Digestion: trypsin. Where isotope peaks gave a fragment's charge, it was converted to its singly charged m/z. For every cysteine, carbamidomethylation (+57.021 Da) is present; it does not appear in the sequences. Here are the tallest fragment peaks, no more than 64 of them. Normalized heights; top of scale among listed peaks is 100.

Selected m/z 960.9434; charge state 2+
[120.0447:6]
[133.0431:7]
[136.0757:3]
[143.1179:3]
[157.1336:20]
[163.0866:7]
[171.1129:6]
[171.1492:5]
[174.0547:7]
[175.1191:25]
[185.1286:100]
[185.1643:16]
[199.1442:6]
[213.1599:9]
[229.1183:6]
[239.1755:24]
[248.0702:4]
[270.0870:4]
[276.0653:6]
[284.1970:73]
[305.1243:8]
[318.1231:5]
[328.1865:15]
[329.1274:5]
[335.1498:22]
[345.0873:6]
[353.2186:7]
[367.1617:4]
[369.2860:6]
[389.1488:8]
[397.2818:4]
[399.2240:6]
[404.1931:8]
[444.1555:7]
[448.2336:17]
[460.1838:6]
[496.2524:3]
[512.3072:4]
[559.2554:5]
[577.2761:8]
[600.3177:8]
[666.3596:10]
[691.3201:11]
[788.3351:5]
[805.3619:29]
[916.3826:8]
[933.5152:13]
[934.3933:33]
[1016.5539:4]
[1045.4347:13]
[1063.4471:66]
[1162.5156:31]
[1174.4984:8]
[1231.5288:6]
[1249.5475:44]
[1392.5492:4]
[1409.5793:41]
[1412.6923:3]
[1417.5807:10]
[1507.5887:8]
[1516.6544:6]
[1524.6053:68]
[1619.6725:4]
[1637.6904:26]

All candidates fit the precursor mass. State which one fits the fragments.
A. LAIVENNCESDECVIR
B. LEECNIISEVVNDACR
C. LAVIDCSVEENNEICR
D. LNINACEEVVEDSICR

It's C: LAVIDCSVEENNEICR.

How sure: 0.99
Matched peaks: 133.0431 immonium C(cam), 143.1179 AV-28 internal, 157.1336 a2, 171.1129 AV internal, 175.1191 y1, 185.1286 b2, 185.1643 VI-28 internal, 213.1599 VI internal, 229.1183 ID internal, 248.0702 CS internal, 276.0653 DC internal, 284.1970 b3, 318.1231 y2-17, 328.1865 VID internal, 335.1498 y2, 369.2860 a4, 389.1488 IDC internal, 397.2818 b4, 399.2240 AVID internal, 448.2336 y3, 512.3072 b5, 577.2761 y4, 691.3201 y5, 788.3351 y6-17, 805.3619 y6, 1045.4347 y8-18, 1063.4471 y8, 1162.5156 y9, 1231.5288 y10-18, 1249.5475 y10, 1392.5492 y11-17, 1409.5793 y11, 1507.5887 y12-17, 1524.6053 y12, 1619.6725 y13-18, 1637.6904 y13